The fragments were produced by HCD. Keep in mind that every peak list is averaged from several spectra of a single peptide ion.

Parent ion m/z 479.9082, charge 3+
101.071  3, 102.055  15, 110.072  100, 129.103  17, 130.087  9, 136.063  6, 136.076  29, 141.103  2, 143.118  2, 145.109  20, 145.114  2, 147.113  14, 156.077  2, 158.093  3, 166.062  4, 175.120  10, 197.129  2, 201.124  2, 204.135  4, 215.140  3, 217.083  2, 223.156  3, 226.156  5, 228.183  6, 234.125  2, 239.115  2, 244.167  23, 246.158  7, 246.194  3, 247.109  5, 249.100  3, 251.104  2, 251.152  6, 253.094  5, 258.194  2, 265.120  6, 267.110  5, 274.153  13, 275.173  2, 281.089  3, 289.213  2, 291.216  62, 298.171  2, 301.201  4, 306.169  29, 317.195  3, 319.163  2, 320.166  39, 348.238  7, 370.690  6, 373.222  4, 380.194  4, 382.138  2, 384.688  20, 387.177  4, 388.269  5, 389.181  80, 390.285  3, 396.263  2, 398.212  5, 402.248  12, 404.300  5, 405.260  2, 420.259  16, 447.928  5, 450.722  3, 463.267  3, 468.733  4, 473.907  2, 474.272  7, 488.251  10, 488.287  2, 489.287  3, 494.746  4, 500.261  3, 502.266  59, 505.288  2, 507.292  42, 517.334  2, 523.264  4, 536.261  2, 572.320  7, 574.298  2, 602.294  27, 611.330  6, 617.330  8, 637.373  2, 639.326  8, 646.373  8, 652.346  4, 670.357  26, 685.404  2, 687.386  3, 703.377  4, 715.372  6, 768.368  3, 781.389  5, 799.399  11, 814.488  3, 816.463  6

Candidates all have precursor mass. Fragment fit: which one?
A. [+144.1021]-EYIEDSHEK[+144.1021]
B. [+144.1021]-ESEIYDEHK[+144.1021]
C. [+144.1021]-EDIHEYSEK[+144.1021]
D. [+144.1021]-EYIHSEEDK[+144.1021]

[+144.1021]-EDIHEYSEK[+144.1021], candidate C. Count of matched b and y ions: 4 for A, 2 for B, 13 for C and 3 for D.

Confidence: 99%
Explained peaks: immonium H 110.072, b2 389.181, y1 291.216, b3 502.266, y3 507.292, b4++ 320.166, immonium Y 136.076, y4 670.357, cleaved tag 145.109, b5++ 384.688, y2 420.259, immonium E 102.055, b1 274.153, y2-H2O 402.248, y5 799.399, b4 639.326, a1 246.158, a3 474.272, IH internal 251.152, a4 611.330, y5-H2O 781.389, HE internal 267.110, y6++ 468.733, y4-H2O 652.346, IHE internal 380.194, y3-H2O 489.287, b5 768.368, HE-H2O internal 249.100, IH-CO internal 223.156, HE-CO internal 239.115, p-H2O+++ 473.907, SE internal 217.083, YS internal 251.104